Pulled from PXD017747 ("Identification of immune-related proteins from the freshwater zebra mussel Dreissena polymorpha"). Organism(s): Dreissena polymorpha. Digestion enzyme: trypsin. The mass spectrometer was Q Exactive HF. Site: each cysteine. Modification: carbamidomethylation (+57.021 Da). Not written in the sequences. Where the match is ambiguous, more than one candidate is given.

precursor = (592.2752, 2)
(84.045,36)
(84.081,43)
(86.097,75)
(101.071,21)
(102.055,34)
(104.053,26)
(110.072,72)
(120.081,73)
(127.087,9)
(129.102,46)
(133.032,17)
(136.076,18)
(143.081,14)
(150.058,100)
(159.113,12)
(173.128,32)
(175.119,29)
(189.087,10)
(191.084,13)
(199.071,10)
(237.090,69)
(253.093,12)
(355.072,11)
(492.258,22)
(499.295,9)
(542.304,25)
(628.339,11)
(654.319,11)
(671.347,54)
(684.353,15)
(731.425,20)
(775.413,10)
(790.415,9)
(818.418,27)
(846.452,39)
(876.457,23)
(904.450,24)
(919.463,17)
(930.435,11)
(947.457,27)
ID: K[Carbamyl]RVDEFESM
Probability correct: 80%
Labelled peaks: y1+ 150.058, y2+ 237.090, b4+ 542.304, b5+ 671.347, b6+ 818.418, b7+ 947.457, b5-NH3+ 654.319, b7-NH3+ 930.435, a6+ 790.415, a7+ 919.463, imm(E-H2O) 84.045, imm(E) 102.055, imm(M) 104.053, imm(F) 120.081